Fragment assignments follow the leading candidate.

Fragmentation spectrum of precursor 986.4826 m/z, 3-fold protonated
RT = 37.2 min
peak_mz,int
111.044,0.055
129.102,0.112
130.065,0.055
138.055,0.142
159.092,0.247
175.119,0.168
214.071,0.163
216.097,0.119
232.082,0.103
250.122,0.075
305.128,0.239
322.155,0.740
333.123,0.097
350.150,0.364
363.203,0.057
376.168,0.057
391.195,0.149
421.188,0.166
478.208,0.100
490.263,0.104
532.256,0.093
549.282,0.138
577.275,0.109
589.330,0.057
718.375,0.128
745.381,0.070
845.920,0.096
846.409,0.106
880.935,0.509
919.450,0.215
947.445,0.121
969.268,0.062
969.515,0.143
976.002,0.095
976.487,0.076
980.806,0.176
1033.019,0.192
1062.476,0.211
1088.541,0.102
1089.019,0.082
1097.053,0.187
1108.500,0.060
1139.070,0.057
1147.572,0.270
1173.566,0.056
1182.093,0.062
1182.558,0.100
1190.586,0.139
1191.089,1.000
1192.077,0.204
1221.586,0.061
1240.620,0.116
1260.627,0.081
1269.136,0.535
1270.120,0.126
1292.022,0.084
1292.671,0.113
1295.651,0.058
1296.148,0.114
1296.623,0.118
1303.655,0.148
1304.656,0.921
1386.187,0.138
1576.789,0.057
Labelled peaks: 159.09 = imm. W | 175.12 = y1 | 322.16 = a2 | 350.15 = b2 | 391.20 = y3 | 421.19 = b3 | 478.21 = b4 | 490.26 = y4 | 549.28 = a5 | 577.28 = b5 | 589.33 = y5 | 718.38 = y6 | 745.38 = y13^2+ | 845.92 = y15^2+ | 919.45 = y16^2+ | 947.45 = y8 | 976.00 = y17^2+ | 980.81 = precursor-NH3^3+ | 1033.02 = y18^2+ | 1062.48 = y9 | 1088.54 = y19-NH3^2+ | 1097.05 = y19^2+ | 1139.07 = y20-NH3^2+ | 1147.57 = y20^2+ | 1182.09 = y21-H2O^2+ | 1182.56 = y21-NH3^2+ | 1190.59 = y10 | 1191.09 = y21^2+ | 1240.62 = y22^2+ | 1260.63 = y23-NH3^2+ | 1269.14 = y23^2+ | 1295.65 = y24-H2O^2+ | 1296.15 = y24-NH3^2+ | 1303.66 = y11 | 1304.66 = y24^2+ | 1386.19 = y25^2+ | 1576.79 = y14
Ranked matches:
  WYAGVSTQNLFNSSVLKDNDEVVTDR, high
Chemical formula: C129H197N35O45; Precursor error: +1.9 ppm; Matched intensity: 71%; From protein: Putative membrane protein (Celly_3259, F0RF60); Taxon: Cellulophaga lytica; Precursor neutral mass: 2956.426 Da; Stretches of unproven order: S14-V15, N19-D20, T24-D25

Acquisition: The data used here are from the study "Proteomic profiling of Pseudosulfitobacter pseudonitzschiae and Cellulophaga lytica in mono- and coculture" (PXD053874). Species listed for the study: Cellulophaga lytica and Pseudosulfitobacter pseudonitzschiae. Sample details: material: cells from agar colonies; medium: RMAR agar (1.2% agar). Digestion of the proteins employed trypsin. Fragment spectra were generated by HCD and measured on Orbitrap Exploris 480.